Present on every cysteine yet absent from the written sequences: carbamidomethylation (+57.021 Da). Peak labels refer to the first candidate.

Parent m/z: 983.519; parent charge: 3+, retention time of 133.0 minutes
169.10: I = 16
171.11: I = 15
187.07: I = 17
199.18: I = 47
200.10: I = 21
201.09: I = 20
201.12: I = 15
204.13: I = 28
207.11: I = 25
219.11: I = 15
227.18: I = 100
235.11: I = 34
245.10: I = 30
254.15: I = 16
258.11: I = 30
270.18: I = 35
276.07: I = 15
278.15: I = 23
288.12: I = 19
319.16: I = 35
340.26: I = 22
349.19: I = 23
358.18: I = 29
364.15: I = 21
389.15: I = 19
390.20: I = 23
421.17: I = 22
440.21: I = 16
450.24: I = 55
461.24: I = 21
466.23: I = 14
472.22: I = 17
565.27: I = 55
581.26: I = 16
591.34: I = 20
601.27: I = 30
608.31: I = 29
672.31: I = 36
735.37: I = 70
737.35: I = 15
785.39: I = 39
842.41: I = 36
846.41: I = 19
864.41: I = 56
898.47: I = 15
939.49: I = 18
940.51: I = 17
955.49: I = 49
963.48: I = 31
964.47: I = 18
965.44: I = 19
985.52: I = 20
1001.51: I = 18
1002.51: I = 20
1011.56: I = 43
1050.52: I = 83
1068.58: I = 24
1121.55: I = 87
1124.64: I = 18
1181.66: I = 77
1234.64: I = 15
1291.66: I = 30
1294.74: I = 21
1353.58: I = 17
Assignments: y2 = 278.15, y3 = 349.19, y4 = 450.24, y5 = 565.27, y7 = 735.37, y8 = 864.41, y9 = 963.48, y10 = 1050.52, y11 = 1121.55, y12 = 1234.64, y13 = 1291.66, b2 = 227.18, b3 = 340.26, b8 = 940.51, b9 = 1011.56, b10 = 1124.64, b11 = 1181.66, b12 = 1294.74, y8-H2O = 846.41, a2 = 199.18, internal IG = 171.11, internal EG = 187.07, internal EA = 201.09, internal YA-CO = 207.11, internal YA = 235.11, internal PM[+15.9949] = 245.10, internal AEG = 258.11, internal DTA = 288.12, internal IPM[+15.9949] = 358.18, internal YAE = 364.15, internal YAEG = 421.17, internal PM[+15.9949]IN = 472.22, internal PM[+15.9949]INE = 601.27, internal PM[+15.9949]INEA = 672.31
Peptide call: ILIPM[+15.9949]INEAIGIYAEGIASVEGIDTAMK, probability 0.99
Molecular formula: C131H218N30O42S2
Calculated monoisotopic mass: 2947.5286 Da
Source protein: 3-hydroxyacyl-CoA dehydrogenase, NAD binding domain protein (hbd, D5RAC0)
Location: 187-214
Measured neutral mass: 2947.535 Da
Residues the ladder does not order: P4-E8, Y13-E15, G22-I23, M27-K28

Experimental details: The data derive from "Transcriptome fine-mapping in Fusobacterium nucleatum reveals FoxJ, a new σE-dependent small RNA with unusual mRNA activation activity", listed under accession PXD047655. The analysed material came from Fusobacterium nucleatum subsp. nucleatum ATCC 23726. Sample details: strain: ATCC 23726; material: cells; genome: NZ_CP028109.1. Proteolysis was carried out with trypsin. Fragmentation: HCD; instrument: Orbitrap Fusion.